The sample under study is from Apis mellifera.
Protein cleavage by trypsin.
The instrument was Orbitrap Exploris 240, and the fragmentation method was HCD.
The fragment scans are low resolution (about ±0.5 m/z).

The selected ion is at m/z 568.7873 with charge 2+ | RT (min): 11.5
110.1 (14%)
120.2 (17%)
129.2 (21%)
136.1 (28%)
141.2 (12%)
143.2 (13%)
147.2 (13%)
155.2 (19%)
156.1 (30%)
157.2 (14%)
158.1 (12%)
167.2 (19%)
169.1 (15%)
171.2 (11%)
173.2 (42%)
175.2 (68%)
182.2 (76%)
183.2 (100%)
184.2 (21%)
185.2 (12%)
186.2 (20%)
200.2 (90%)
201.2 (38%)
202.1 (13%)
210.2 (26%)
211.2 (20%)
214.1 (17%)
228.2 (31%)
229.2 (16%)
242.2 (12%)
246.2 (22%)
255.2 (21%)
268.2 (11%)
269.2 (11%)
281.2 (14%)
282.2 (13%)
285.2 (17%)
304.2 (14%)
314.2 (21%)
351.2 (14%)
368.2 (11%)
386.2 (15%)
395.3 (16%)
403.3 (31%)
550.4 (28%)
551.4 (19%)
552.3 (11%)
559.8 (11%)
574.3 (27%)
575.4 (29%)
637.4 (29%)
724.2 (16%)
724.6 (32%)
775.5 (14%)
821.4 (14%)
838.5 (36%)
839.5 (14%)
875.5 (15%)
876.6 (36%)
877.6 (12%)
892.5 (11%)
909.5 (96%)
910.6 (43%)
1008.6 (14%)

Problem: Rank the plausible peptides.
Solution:
#1 QVANSSFVER, 99%

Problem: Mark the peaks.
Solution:
* 120.2 = immonium F
* 175.2 = y1+
* 200.2 = a2+
* 210.2 = b2-H2O+
* 228.2 = b2+
* 281.2 = b3-H2O+
* 304.2 = y2+
* 395.3 = b4-H2O+
* 403.3 = y3+
* 550.4 = y4+
* 559.8 = precursor-H2O++
* 637.4 = y5+
* 724.6 = y6+
* 821.4 = y7-NH3+
* 838.5 = y7+
* 839.5 = y7+ iso1
* 909.5 = y8+
* 910.6 = y8+ iso1
* 1008.6 = y9+

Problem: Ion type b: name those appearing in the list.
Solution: b2.